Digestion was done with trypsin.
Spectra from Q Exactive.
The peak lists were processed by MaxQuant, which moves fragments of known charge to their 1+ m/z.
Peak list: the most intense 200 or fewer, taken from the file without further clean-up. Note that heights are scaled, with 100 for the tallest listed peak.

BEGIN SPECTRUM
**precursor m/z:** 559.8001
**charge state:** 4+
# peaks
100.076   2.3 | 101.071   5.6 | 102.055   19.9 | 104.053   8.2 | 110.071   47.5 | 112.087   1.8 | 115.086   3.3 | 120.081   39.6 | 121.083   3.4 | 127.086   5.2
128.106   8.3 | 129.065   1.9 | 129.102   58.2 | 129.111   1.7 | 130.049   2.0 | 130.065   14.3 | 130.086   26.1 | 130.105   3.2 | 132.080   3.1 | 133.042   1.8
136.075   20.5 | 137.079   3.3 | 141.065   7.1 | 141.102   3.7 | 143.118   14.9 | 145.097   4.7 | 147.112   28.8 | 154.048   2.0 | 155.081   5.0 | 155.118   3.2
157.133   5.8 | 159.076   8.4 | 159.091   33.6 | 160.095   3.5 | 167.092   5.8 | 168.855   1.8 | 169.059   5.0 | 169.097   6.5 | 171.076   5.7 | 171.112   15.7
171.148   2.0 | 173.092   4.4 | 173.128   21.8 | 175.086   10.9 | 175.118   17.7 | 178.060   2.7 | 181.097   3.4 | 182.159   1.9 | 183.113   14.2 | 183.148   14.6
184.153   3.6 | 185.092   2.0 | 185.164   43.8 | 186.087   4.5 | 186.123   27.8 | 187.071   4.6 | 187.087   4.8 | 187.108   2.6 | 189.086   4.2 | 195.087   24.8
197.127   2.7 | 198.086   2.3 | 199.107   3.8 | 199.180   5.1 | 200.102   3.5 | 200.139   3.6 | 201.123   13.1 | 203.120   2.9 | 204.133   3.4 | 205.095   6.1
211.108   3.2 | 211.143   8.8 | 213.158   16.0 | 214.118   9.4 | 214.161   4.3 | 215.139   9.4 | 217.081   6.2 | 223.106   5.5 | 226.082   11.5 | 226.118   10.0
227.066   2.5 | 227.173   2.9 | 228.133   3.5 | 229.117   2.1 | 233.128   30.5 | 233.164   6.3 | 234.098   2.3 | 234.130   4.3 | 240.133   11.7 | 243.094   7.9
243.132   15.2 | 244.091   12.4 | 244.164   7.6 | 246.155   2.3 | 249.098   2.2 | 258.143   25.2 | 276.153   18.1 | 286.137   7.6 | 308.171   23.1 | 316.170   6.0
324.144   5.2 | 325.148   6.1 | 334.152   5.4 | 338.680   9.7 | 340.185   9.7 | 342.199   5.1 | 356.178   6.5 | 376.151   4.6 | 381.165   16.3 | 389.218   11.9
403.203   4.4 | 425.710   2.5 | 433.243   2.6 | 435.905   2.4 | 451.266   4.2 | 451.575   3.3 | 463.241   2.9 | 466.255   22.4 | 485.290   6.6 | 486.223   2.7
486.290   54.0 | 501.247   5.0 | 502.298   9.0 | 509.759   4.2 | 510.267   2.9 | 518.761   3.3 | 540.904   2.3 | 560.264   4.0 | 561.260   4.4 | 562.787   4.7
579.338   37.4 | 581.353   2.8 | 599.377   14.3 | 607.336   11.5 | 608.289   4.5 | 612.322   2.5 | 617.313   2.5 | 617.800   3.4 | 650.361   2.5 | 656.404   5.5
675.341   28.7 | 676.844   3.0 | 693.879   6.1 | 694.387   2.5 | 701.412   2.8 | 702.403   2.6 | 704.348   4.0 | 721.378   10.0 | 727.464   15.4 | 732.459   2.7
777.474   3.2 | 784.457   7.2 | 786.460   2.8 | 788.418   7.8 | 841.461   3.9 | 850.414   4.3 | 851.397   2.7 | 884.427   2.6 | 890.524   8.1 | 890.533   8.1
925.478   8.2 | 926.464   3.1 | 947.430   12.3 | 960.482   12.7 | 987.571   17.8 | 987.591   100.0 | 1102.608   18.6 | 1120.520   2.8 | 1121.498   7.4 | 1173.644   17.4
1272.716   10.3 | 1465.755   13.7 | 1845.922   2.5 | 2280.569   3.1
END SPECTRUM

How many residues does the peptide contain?
Its length is 19 residues.

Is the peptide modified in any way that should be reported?
No, none.

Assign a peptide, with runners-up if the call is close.
IGHWINENVADPYKLPIEK (0.99)

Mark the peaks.
147.11  y1+
276.15  y2+
486.29  y4+
599.38  y5+
727.46  y6+
890.53  y7+
987.59  y8+
1102.61  y9+
1173.64  y10+
1272.72  y11+
693.88  y12++
171.11  b2+
308.17  b3+
607.34  b5+
721.38  b6+
850.41  b7+
425.71  b7++
129.10  y1-H2O+
130.09  y1-NH3+
258.14  y2-H2O+
130.07  y2-NH3++
581.35  y5-H2O+
485.29  y8-H2O++
704.35  b6-NH3+
947.43  b8-NH3+
143.12  a2+
579.34  a5+
286.14  internal VAD
340.19  internal PIE
376.15  internal DPY
381.17  internal GHW
389.22  internal PYK
502.30  internal PYKL
102.06  immonium E
110.07  immonium H
136.08  immonium Y
159.09  immonium W
137.08  immonium Y isotope
160.10  immonium W isotope
694.39  y12++ isotope